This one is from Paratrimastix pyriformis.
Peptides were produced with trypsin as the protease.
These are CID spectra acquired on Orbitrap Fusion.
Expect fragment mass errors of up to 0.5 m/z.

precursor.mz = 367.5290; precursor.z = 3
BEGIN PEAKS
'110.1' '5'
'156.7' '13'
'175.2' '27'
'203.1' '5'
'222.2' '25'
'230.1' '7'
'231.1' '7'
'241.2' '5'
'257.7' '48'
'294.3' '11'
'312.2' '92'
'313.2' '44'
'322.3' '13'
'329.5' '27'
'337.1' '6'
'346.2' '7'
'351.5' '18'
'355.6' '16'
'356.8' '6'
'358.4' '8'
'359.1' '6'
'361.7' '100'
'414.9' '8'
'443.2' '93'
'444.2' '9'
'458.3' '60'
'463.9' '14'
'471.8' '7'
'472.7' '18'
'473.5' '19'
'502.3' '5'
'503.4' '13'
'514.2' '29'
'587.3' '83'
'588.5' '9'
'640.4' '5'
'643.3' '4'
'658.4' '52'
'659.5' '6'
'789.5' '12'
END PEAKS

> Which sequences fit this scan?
{"[+229.1629]-VEEAMHR": 0.99}

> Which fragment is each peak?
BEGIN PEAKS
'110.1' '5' [Imm-H]
'156.7' '13' [y2++]
'175.2' '27' [y1]
'203.1' '5' [none]
'222.2' '25' [y3++]
'230.1' '7' [none]
'231.1' '7' [none]
'241.2' '5' [none]
'257.7' '48' [y4++]
'294.3' '11' [y2-H2O or b3++]
'312.2' '92' [y2]
'313.2' '44' [none]
'322.3' '13' [y5++]
'329.5' '27' [none]
'337.1' '6' [none]
'346.2' '7' [none]
'351.5' '18' [none]
'355.6' '16' [none]
'356.8' '6' [none]
'358.4' '8' [none]
'359.1' '6' [none]
'361.7' '100' [precursor-H2O+++]
'414.9' '8' [none]
'443.2' '93' [y3]
'444.2' '9' [y3 iso1]
'458.3' '60' [b2]
'463.9' '14' [b6++]
'471.8' '7' [none]
'472.7' '18' [none]
'473.5' '19' [none]
'502.3' '5' [none]
'503.4' '13' [none]
'514.2' '29' [y4]
'587.3' '83' [b3]
'588.5' '9' [b3 iso1]
'640.4' '5' [b4-H2O]
'643.3' '4' [y5]
'658.4' '52' [b4]
'659.5' '6' [b4 iso1]
'789.5' '12' [b5]
END PEAKS

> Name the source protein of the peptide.
Queuine tRNA-ribosyltransferase catalytic subunit 1 (PAPYR_5699, A0ABQ8UKM3), residues 178 to 184.